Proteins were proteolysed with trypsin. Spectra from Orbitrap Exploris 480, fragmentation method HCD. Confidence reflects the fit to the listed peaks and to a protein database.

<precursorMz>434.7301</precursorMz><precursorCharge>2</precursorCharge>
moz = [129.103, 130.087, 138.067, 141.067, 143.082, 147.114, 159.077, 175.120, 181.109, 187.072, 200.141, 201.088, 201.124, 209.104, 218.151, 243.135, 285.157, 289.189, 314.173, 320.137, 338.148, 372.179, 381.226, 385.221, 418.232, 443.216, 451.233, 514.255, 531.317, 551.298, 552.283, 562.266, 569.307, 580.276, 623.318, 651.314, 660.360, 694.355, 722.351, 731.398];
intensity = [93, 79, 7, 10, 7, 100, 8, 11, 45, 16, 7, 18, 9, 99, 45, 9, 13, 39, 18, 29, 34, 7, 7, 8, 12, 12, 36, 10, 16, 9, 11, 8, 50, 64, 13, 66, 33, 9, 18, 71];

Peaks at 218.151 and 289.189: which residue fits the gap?
Difference 71.038, in line with alanine (A) (residue mass 71.037).

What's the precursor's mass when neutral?
867.446 Da, the result of (m/z minus 1.00728) times 2.

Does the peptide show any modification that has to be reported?
None to report.

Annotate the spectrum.
y1+ = 147.114; y2+ = 218.151; y3+ = 289.189; y4+ = 418.232; y5+ = 531.317; y6+ = 660.360; y7+ = 731.398; b2+ = 209.104; b3+ = 338.148; b4+ = 451.233; b5+ = 580.276; b6+ = 651.314; b7+ = 722.351; y1-H2O+ = 129.103; y1-NH3+ = 130.087; y2-H2O+ = 200.141; y2-NH3+ = 201.124; b3-H2O+ = 320.137; b5-H2O+ = 562.266; a2+ = 181.109; a5+ = 552.283; a6+ = 623.318; a7+ = 694.355; int(AA) = 143.082; int(AE) = 201.088; int(EL) = 243.135; int(AEL) = 314.173; int(ELE) = 372.179; int(AELE) = 443.216

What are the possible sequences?
HAELEAAK
Reliability: 0.99

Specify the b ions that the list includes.
b2, b3, b4, b5, b6 and b7.